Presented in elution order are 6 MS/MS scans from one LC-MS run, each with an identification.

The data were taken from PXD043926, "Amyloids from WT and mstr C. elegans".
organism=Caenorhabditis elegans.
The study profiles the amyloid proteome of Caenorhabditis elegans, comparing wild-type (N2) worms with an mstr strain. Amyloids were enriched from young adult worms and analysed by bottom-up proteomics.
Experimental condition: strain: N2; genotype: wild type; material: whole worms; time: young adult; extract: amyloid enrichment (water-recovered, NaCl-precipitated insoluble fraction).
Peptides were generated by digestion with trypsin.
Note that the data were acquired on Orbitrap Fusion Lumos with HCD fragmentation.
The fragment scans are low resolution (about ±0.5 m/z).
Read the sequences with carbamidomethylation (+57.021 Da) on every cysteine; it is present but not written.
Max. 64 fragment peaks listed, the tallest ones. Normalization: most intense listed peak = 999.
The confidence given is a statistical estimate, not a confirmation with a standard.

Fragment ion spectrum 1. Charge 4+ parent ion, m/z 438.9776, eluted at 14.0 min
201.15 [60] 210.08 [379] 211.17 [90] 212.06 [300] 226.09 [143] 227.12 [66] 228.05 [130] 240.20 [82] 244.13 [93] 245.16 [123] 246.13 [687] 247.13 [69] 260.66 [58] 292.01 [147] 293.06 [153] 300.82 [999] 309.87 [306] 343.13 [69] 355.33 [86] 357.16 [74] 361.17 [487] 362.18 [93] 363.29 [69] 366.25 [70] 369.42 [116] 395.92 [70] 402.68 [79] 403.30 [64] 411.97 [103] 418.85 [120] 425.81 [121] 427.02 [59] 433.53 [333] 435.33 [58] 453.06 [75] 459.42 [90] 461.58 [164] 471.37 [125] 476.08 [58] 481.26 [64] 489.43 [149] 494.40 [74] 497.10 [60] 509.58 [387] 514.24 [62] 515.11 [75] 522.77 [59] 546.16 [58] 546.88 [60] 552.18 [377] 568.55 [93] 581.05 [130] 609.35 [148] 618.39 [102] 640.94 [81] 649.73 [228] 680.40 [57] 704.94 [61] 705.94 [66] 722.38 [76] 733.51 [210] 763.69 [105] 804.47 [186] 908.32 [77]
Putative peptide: VKDLHDQLADEKDAR (0.99)
Ion assignments:
201.15 [60][n/a] 210.08 [379][n/a] 211.17 [90][n/a] 212.06 [300][n/a] 226.09 [143][n/a] 227.12 [66][n/a] 228.05 [130][b2 or y2-18] 240.20 [82][n/a] 244.13 [93][n/a] 245.16 [123][y4^2+] 246.13 [687][y2] 247.13 [69][n/a] 260.66 [58][n/a] 292.01 [147][n/a] 293.06 [153][n/a] 300.82 [999][n/a] 309.87 [306][y5^2+] 343.13 [69][n/a] 355.33 [86][n/a] 357.16 [74][n/a] 361.17 [487][y3] 362.18 [93][y3 13C] 363.29 [69][n/a] 366.25 [70][n/a] 369.42 [116][n/a] 395.92 [70][n/a] 402.68 [79][y7^2+] 403.30 [64][n/a] 411.97 [103][n/a] 418.85 [120][b7^2+] 425.81 [121][n/a] 427.02 [59][n/a] 433.53 [333][y11^3+] 435.33 [58][n/a] 453.06 [75][n/a] 459.42 [90][y8^2+] 461.58 [164][n/a] 471.37 [125][y4-18 or y12^3+] 476.08 [58][n/a] 481.26 [64][n/a] 489.43 [149][y4] 494.40 [74][n/a] 497.10 [60][n/a] 509.58 [387][y13^3+] 514.24 [62][n/a] 515.11 [75][n/a] 522.77 [59][n/a] 546.16 [58][n/a] 546.88 [60][n/a] 552.18 [377][y14^3+] 568.55 [93][b10^2+] 581.05 [130][y10^2+] 609.35 [148][n/a] 618.39 [102][y5] 640.94 [81][n/a] 649.73 [228][y11^2+] 680.40 [57][n/a] 704.94 [61][n/a] 705.94 [66][y12^2+] 722.38 [76][n/a] 733.51 [210][y6] 763.69 [105][y13^2+] 804.47 [186][y7] 908.32 [77][n/a]

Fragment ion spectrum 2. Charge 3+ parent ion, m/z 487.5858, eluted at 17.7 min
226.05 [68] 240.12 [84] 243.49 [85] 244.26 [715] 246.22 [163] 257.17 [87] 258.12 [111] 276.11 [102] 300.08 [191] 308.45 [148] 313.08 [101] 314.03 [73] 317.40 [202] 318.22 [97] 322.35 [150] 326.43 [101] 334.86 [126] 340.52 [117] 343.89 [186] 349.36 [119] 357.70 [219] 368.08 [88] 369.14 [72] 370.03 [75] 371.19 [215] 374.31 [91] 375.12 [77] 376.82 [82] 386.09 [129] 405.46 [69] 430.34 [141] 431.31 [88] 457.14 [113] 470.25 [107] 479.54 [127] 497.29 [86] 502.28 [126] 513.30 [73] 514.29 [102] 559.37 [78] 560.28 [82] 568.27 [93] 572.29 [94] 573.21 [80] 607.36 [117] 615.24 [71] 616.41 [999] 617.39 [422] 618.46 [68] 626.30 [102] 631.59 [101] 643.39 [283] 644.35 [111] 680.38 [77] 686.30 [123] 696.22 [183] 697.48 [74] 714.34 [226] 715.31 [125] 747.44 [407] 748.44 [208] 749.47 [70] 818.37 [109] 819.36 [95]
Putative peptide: AGKEQEAMGELAVK (0.99)
Ion assignments:
226.05 [68][n/a] 240.12 [84][b3-17] 243.49 [85][n/a] 244.26 [715][n/a] 246.22 [163][y2] 257.17 [87][b3] 258.12 [111][n/a] 276.11 [102][n/a] 300.08 [191][n/a] 308.45 [148][n/a] 313.08 [101][n/a] 314.03 [73][n/a] 317.40 [202][y3] 318.22 [97][n/a] 322.35 [150][b6^2+] 326.43 [101][n/a] 334.86 [126][n/a] 340.52 [117][n/a] 343.89 [186][n/a] 349.36 [119][n/a] 357.70 [219][b7^2+] 368.08 [88][n/a] 369.14 [72][n/a] 370.03 [75][n/a] 371.19 [215][n/a] 374.31 [91][y7^2+] 375.12 [77][n/a] 376.82 [82][n/a] 386.09 [129][n/a] 405.46 [69][n/a] 430.34 [141][y4] 431.31 [88][n/a] 457.14 [113][n/a] 470.25 [107][n/a] 479.54 [127][n/a] 497.29 [86][b5-17] 502.28 [126][n/a] 513.30 [73][n/a] 514.29 [102][b5] 559.37 [78][y5] 560.28 [82][n/a] 568.27 [93][n/a] 572.29 [94][n/a] 573.21 [80][n/a] 607.36 [117][n/a] 615.24 [71][n/a] 616.41 [999][y6] 617.39 [422][y6 13C] 618.46 [68][n/a] 626.30 [102][b6-17] 631.59 [101][n/a] 643.39 [283][b6] 644.35 [111][b6 13C] 680.38 [77][n/a] 686.30 [123][n/a] 696.22 [183][n/a] 697.48 [74][n/a] 714.34 [226][b7] 715.31 [125][b7 13C] 747.44 [407][y7] 748.44 [208][y7 13C] 749.47 [70][n/a] 818.37 [109][n/a] 819.36 [95][n/a]

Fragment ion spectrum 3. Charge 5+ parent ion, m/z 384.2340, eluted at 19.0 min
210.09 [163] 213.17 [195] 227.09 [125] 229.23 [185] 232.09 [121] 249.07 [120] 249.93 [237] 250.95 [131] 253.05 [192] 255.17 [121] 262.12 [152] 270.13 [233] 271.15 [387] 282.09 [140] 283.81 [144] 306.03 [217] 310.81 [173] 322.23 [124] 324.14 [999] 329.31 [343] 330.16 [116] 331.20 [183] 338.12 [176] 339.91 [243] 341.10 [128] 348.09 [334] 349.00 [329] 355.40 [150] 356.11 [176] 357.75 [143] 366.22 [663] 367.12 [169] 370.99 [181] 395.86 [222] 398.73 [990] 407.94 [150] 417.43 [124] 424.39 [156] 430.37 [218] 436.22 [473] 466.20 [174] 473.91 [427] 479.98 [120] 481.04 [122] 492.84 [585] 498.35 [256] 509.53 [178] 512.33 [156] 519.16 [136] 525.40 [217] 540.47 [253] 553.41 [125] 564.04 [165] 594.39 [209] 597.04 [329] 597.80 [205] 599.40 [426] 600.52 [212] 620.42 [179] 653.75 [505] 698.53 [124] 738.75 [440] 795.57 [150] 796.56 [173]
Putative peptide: LVNDGLIIRKPVTVHSR (0.99)
Ion assignments:
210.09 [163][n/a] 213.17 [195][b2] 227.09 [125][n/a] 229.23 [185][n/a] 232.09 [121][n/a] 249.07 [120][n/a] 249.93 [237][n/a] 250.95 [131][n/a] 253.05 [192][n/a] 255.17 [121][n/a] 262.12 [152][y2] 270.13 [233][n/a] 271.15 [387][n/a] 282.09 [140][n/a] 283.81 [144][n/a] 306.03 [217][n/a] 310.81 [173][n/a] 322.23 [124][n/a] 324.14 [999][n/a] 329.31 [343][n/a] 330.16 [116][n/a] 331.20 [183][n/a] 338.12 [176][n/a] 339.91 [243][n/a] 341.10 [128][n/a] 348.09 [334][n/a] 349.00 [329][n/a] 355.40 [150][n/a] 356.11 [176][n/a] 357.75 [143][n/a] 366.22 [663][n/a] 367.12 [169][n/a] 370.99 [181][n/a] 395.86 [222][n/a] 398.73 [990][n/a] 407.94 [150][n/a] 417.43 [124][n/a] 424.39 [156][n/a] 430.37 [218][n/a] 436.22 [473][y11^3+] 466.20 [174][n/a] 473.91 [427][y12^3+] 479.98 [120][n/a] 481.04 [122][n/a] 492.84 [585][y13^3+] 498.35 [256][y4] 509.53 [178][n/a] 512.33 [156][n/a] 519.16 [136][n/a] 525.40 [217][n/a] 540.47 [253][y9^2+] 553.41 [125][n/a] 564.04 [165][n/a] 594.39 [209][b6-18] 597.04 [329][y10^2+] 597.80 [205][n/a] 599.40 [426][y5] 600.52 [212][y5 13C] 620.42 [179][n/a] 653.75 [505][y11^2+] 698.53 [124][y6] 738.75 [440][y13^2+] 795.57 [150][y7] 796.56 [173][n/a]

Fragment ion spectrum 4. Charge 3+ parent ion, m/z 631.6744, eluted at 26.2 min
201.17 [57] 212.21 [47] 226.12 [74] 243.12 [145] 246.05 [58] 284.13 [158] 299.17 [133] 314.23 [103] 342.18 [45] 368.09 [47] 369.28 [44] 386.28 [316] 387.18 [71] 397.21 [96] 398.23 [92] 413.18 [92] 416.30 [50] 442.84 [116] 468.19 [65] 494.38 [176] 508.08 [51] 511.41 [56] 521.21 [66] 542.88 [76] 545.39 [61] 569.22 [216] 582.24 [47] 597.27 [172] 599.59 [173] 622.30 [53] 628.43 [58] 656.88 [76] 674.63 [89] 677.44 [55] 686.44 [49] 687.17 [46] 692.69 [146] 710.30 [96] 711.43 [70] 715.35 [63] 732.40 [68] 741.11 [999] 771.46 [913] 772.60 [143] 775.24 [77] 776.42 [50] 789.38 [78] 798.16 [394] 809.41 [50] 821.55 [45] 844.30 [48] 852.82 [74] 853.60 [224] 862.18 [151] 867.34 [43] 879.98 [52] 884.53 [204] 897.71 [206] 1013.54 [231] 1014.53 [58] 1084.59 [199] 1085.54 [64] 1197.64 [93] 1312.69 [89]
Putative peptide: VAQNPADLAELPEEKIR (0.99)
Ion assignments:
201.17 [57][n/a] 212.21 [47][n/a] 226.12 [74][n/a] 243.12 [145][n/a] 246.05 [58][n/a] 284.13 [158][n/a] 299.17 [133][b3] 314.23 [103][n/a] 342.18 [45][n/a] 368.09 [47][n/a] 369.28 [44][n/a] 386.28 [316][y6^2+] 387.18 [71][n/a] 397.21 [96][n/a] 398.23 [92][n/a] 413.18 [92][b4] 416.30 [50][y3] 442.84 [116][y7^2+] 468.19 [65][n/a] 494.38 [176][y13^3+] 508.08 [51][n/a] 511.41 [56][n/a] 521.21 [66][n/a] 542.88 [76][y9^2+] 545.39 [61][y4] 569.22 [216][n/a] 582.24 [47][n/a] 597.27 [172][n/a] 599.59 [173][y10^2+] 622.30 [53][n/a] 628.43 [58][n/a] 656.88 [76][y11^2+] 674.63 [89][n/a] 677.44 [55][n/a] 686.44 [49][n/a] 687.17 [46][n/a] 692.69 [146][y12^2+] 710.30 [96][n/a] 711.43 [70][n/a] 715.35 [63][n/a] 732.40 [68][n/a] 741.11 [999][y13^2+] 771.46 [913][y6] 772.60 [143][y6 13C] 775.24 [77][n/a] 776.42 [50][n/a] 789.38 [78][n/a] 798.16 [394][y14^2+] 809.41 [50][b8] 821.55 [45][n/a] 844.30 [48][n/a] 852.82 [74][n/a] 853.60 [224][n/a] 862.18 [151][y15^2+] 867.34 [43][n/a] 879.98 [52][n/a] 884.53 [204][y7] 897.71 [206][y16^2+] 1013.54 [231][y8] 1014.53 [58][y8 13C] 1084.59 [199][y9] 1085.54 [64][y9 13C] 1197.64 [93][y10] 1312.69 [89][y11]

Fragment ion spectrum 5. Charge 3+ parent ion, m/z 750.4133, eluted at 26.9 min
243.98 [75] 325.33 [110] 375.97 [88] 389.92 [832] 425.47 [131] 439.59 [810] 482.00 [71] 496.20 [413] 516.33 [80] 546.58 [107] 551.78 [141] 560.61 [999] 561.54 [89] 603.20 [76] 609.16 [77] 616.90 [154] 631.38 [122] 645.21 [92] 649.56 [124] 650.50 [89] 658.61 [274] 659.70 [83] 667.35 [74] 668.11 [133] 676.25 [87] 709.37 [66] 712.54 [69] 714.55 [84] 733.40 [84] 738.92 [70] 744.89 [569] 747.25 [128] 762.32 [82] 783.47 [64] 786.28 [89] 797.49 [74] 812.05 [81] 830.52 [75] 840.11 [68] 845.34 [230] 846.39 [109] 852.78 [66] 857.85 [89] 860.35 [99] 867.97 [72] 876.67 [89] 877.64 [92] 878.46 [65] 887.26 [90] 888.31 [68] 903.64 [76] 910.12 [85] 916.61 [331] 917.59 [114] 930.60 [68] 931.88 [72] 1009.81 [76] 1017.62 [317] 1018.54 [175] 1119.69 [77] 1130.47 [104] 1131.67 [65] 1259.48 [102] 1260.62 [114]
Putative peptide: QRVQHEVIELTATIDQLQK (0.99)
Ion assignments:
243.98 [75][n/a] 325.33 [110][b5^2+] 375.97 [88][n/a] 389.92 [832][b6^2+] 425.47 [131][n/a] 439.59 [810][b7^2+] 482.00 [71][n/a] 496.20 [413][b8^2+] 516.33 [80][y4] 546.58 [107][n/a] 551.78 [141][n/a] 560.61 [999][b9^2+] 561.54 [89][n/a] 603.20 [76][n/a] 609.16 [77][n/a] 616.90 [154][b10^2+] 631.38 [122][y5] 645.21 [92][n/a] 649.56 [124][b5] 650.50 [89][n/a] 658.61 [274][b11-18^2+] 659.70 [83][n/a] 667.35 [74][b11^2+] 668.11 [133][n/a] 676.25 [87][n/a] 709.37 [66][n/a] 712.54 [69][n/a] 714.55 [84][n/a] 733.40 [84][n/a] 738.92 [70][n/a] 744.89 [569][n/a] 747.25 [128][n/a] 762.32 [82][n/a] 783.47 [64][n/a] 786.28 [89][n/a] 797.49 [74][n/a] 812.05 [81][n/a] 830.52 [75][n/a] 840.11 [68][n/a] 845.34 [230][y7] 846.39 [109][y7 13C] 852.78 [66][n/a] 857.85 [89][n/a] 860.35 [99][n/a] 867.97 [72][n/a] 876.67 [89][n/a] 877.64 [92][b7] 878.46 [65][b7 13C] 887.26 [90][n/a] 888.31 [68][n/a] 903.64 [76][n/a] 910.12 [85][n/a] 916.61 [331][y8] 917.59 [114][y8 13C] 930.60 [68][n/a] 931.88 [72][b16^2+] 1009.81 [76][n/a] 1017.62 [317][y9] 1018.54 [175][y9 13C] 1119.69 [77][b9] 1130.47 [104][n/a] 1131.67 [65][n/a] 1259.48 [102][n/a] 1260.62 [114][n/a]

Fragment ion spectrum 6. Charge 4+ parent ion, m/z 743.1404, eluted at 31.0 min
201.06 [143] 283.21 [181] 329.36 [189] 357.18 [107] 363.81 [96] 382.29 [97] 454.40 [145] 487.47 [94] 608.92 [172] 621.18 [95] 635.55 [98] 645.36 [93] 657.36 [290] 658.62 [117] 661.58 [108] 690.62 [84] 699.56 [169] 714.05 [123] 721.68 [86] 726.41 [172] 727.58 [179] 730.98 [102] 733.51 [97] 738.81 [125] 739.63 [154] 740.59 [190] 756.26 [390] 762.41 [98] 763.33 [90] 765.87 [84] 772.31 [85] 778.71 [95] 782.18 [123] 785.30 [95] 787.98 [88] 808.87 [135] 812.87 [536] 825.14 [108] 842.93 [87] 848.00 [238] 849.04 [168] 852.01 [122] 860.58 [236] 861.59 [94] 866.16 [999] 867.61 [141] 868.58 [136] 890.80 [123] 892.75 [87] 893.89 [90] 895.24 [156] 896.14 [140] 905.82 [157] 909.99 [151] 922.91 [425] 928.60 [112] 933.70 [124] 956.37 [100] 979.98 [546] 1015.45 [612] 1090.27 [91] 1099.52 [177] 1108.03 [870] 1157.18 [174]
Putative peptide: ISSSPGQVGQANGYILEGKELDFYLRK (0.90)
Ion assignments:
201.06 [143][b2] 283.21 [181][n/a] 329.36 [189][n/a] 357.18 [107][b4-18] 363.81 [96][y5^2+] 382.29 [97][n/a] 454.40 [145][n/a] 487.47 [94][n/a] 608.92 [172][n/a] 621.18 [95][n/a] 635.55 [98][n/a] 645.36 [93][n/a] 657.36 [290][b7] 658.62 [117][n/a] 661.58 [108][n/a] 690.62 [84][n/a] 699.56 [169][y11^2+] 714.05 [123][n/a] 721.68 [86][n/a] 726.41 [172][y5] 727.58 [179][n/a] 730.98 [102][n/a] 733.51 [97][n/a] 738.81 [125][n/a] 739.63 [154][n/a] 740.59 [190][n/a] 756.26 [390][b8] 762.41 [98][n/a] 763.33 [90][n/a] 765.87 [84][n/a] 772.31 [85][n/a] 778.71 [95][n/a] 782.18 [123][n/a] 785.30 [95][n/a] 787.98 [88][n/a] 808.87 [135][n/a] 812.87 [536][y13^2+] 825.14 [108][n/a] 842.93 [87][n/a] 848.00 [238][n/a] 849.04 [168][n/a] 852.01 [122][n/a] 860.58 [236][n/a] 861.59 [94][n/a] 866.16 [999][y23^3+] 867.61 [141][n/a] 868.58 [136][n/a] 890.80 [123][n/a] 892.75 [87][n/a] 893.89 [90][y14^2+] 895.24 [156][n/a] 896.14 [140][n/a] 905.82 [157][n/a] 909.99 [151][n/a] 922.91 [425][y15^2+] 928.60 [112][n/a] 933.70 [124][n/a] 956.37 [100][n/a] 979.98 [546][y16^2+] 1015.45 [612][y17^2+] 1090.27 [91][n/a] 1099.52 [177][n/a] 1108.03 [870][y19^2+] 1157.18 [174][y20^2+]